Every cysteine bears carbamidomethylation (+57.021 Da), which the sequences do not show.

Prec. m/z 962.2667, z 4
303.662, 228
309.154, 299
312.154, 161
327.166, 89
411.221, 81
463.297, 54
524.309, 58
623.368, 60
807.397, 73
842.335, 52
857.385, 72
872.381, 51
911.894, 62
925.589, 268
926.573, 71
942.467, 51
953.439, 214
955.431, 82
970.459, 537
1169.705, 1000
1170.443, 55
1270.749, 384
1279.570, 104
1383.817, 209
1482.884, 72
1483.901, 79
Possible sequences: {"YPVNYGYIPQTLSGDGDPVDVLVITPFPLLAGSIVR": "weak, 60%", "anything else": "weak, 40%"}
What each peak is: 309.154 int PQT-H2O, 312.154 int DPV, 327.166 int PQT, 411.221 int PVDV, 463.297 y9++, 524.309 int PVDVL, 857.385 b7+, 925.589 y9+, 942.467 a8+, 953.439 b8-NH3+, 970.459 b8+, 1169.705 y11+, 1270.749 y12+, 1383.817 y13+, 1482.884 y14+

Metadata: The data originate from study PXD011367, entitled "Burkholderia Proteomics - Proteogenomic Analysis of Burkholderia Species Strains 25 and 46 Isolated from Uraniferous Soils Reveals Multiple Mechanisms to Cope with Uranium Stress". The sample was prepared from Burkholderia sp. H5.7(2011). Conditions of this sample: strain: SRS-46; genome: SAMN08567954; material: cells; treatment: uranyl nitrate; dose: 1000 µM uranium; time: 1 day; medium: 4 M medium with 0.04% yeast extract. Proteins were proteolysed with trypsin. The mass spectrometer used for acquisition was Q Exactive.